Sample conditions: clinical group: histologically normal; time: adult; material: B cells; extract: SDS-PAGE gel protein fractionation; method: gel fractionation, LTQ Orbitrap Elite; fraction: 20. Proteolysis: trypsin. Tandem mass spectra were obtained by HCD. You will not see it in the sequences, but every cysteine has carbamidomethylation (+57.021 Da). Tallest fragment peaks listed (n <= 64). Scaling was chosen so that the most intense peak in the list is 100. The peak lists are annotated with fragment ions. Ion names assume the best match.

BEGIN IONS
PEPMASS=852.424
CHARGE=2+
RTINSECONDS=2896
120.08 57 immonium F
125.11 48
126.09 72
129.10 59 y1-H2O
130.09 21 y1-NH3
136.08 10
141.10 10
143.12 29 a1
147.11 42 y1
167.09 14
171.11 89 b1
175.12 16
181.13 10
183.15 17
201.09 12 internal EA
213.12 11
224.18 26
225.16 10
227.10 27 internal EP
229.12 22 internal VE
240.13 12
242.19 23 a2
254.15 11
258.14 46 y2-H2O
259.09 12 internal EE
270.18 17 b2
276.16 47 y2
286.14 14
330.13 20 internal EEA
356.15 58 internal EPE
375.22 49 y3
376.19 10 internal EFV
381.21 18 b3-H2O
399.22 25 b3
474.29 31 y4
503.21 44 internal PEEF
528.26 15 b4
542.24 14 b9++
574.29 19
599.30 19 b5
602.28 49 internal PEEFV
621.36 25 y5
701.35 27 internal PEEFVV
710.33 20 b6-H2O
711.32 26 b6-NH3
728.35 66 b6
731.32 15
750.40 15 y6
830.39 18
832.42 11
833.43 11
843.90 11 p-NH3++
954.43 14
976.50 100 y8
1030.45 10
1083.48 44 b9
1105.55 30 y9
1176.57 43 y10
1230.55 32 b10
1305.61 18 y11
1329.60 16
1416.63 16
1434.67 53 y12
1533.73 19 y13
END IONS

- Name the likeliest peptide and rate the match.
  [Acetyl]-KVEEAEPEEFVVEK - almost certain, 99%

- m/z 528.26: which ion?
  That's b4 at m/z 528.26, in other words the first 4 residues (KVEE), charge 1+.

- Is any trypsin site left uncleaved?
  1 skipped, after K1.